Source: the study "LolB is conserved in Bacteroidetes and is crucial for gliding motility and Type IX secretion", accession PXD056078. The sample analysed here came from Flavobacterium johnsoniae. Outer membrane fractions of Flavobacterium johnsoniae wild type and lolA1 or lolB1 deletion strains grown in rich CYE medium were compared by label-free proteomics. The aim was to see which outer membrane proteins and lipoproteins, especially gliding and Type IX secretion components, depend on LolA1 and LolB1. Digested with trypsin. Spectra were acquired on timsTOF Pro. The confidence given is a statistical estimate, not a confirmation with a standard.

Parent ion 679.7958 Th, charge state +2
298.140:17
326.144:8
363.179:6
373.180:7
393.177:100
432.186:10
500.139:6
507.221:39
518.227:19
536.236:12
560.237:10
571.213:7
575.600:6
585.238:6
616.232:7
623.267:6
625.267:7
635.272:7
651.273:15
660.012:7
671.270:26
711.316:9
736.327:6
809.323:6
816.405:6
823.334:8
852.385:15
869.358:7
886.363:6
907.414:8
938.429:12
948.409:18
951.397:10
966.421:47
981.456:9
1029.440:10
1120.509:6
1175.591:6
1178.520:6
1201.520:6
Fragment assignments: 298.140 b3-18, 326.144 int. NPGG, 393.177 y4, 507.221 y5, 518.227 b5-18, 536.236 b5, 623.267 b6, 635.272 y6, 736.327 y7, 852.385 b8, 938.429 a9, 948.409 b9-18, 966.421 b9
Proposed peptides: {"ESVGYSTQNPGGY": "99%"}
Modifications: none
Formula: C58H83N15O23
Mass error: -1.2 ppm
Share of listed intensity explained: 58%
Cleavages seen: 5 of 12
Protein match: Starch-binding associating with outer membrane (SAMN05444388_10451, A0A1M5M536)
Protein positions: 475-487
Precursor neutral mass: 1357.577 Da